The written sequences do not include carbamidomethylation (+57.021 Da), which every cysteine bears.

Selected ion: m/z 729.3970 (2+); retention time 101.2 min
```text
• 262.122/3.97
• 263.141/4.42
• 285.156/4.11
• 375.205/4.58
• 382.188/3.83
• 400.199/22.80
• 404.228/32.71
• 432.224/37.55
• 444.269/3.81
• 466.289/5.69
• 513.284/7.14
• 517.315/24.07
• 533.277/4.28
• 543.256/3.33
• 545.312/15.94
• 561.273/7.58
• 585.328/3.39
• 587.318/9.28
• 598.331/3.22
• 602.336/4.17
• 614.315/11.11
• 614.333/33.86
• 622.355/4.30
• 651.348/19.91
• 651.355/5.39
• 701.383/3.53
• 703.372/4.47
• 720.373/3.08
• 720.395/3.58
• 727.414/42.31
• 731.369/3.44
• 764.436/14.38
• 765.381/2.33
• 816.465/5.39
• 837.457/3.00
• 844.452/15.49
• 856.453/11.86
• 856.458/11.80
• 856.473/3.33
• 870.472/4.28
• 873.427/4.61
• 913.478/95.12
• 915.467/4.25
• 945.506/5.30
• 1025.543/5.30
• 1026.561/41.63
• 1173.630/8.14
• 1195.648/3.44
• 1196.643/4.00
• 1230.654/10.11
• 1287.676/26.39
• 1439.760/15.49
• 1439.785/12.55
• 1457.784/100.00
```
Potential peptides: {"GIGGFLGELTLHPF": "very strong, 99%"}
PTMs: none
Calculated monoisotopic mass: 1456.7715 Da
Error: +5.5 ppm
Intensity explained: 78%
Bonds covered: 11 of 13
Specificity: one end was not made by the enzyme
Ions assigned:
```text
• 262.122/3.97 (?)
• 263.141/4.42 (y_2)
• 285.156/4.11 (b_4)
• 375.205/4.58 (int IGGF)
• 382.188/3.83 (y_3-H2O)
• 400.199/22.80 (y_3)
• 404.228/32.71 (a_5)
• 432.224/37.55 (b_5)
• 444.269/3.81 (?)
• 466.289/5.69 (?)
• 513.284/7.14 (y_4)
• 517.315/24.07 (a_6)
• 533.277/4.28 (?)
• 543.256/3.33 (?)
• 545.312/15.94 (b_6)
• 561.273/7.58 (?)
• 585.328/3.39 (?)
• 587.318/9.28 (y_10++)
• 598.331/3.22 (b_12++)
• 602.336/4.17 (b_7)
• 614.315/11.11 (?)
• 614.333/33.86 (y_5)
• 622.355/4.30 (?)
• 651.348/19.91 (?)
• 651.355/5.39 (?)
• 701.383/3.53 (?)
• 703.372/4.47 (?)
• 720.373/3.08 (?)
• 720.395/3.58 (precursor-H2O++)
• 727.414/42.31 (y_6)
• 731.369/3.44 (b_8)
• 764.436/14.38 (?)
• 765.381/2.33 (?)
• 816.465/5.39 (a_9)
• 837.457/3.00 (?)
• 844.452/15.49 (b_9)
• 856.453/11.86 (?)
• 856.458/11.80 (y_7)
• 856.473/3.33 (?)
• 870.472/4.28 (?)
• 873.427/4.61 (?)
• 913.478/95.12 (y_8)
• 915.467/4.25 (?)
• 945.506/5.30 (b_10)
• 1025.543/5.30 (?)
• 1026.561/41.63 (y_9)
• 1173.630/8.14 (y_10)
• 1195.648/3.44 (b_12)
• 1196.643/4.00 (b_12 iso1)
• 1230.654/10.11 (y_11)
• 1287.676/26.39 (y_12)
• 1439.760/15.49 (?)
• 1439.785/12.55 (?)
• 1457.784/100.00 (precursor)
```

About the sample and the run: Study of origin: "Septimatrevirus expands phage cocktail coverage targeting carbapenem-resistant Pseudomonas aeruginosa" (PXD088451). Cleavage enzyme: trypsin. The measurements were made on timsTOF HT.